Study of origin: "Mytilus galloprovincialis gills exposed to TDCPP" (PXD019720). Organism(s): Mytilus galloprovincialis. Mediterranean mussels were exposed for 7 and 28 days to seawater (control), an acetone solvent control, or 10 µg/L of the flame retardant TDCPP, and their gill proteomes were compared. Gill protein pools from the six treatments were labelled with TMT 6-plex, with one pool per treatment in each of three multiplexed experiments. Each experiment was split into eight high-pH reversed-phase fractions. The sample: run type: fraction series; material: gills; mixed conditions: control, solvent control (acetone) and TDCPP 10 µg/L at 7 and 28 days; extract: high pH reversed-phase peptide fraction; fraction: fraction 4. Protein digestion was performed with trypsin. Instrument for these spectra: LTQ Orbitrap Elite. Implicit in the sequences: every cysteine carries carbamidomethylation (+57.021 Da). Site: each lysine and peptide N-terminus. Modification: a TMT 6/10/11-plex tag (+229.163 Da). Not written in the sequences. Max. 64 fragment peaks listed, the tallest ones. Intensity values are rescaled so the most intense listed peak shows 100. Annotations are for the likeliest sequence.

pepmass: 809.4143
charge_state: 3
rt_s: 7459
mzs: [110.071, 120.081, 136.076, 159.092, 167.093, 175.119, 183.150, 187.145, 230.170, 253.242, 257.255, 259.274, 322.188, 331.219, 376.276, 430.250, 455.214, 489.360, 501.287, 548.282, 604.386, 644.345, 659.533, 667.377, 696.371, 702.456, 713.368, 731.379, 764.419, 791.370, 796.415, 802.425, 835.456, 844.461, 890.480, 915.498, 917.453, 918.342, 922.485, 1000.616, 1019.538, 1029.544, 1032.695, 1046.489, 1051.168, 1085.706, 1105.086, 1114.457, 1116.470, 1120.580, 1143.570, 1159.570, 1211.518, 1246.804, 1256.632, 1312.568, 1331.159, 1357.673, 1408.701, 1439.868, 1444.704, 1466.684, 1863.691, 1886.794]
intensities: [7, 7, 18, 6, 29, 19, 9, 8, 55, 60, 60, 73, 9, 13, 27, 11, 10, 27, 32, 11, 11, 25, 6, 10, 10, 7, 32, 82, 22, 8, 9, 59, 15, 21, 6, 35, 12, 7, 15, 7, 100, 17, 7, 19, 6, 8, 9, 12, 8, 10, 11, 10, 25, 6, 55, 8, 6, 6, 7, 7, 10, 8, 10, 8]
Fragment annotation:
mz,ion
376.28,y1
489.36,y2
604.39,y3
764.42,y4
835.46,y5
922.49,y6
1019.54,y7
1120.58,y8
331.22,b1
644.35,b4
731.38,b5
844.46,b6
915.50,b7
1029.54,b8
713.37,b5-H2O
136.08,imm. Y
230.17,intact tag
Leading candidate: TPSESIANNYTPSACDLK (confidence 99%)
Modifications: only the fixed ones
Intensity explained: 42%
Bonds covered: 14 of 17
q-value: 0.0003
From protein: Dynein axonemal heavy chain (MGAL_10B087308, A0A8B6GAC4)
Position in protein: 71-88
Organism: Mytilus galloprovincialis
Precursor neutral mass: 2425.221 Da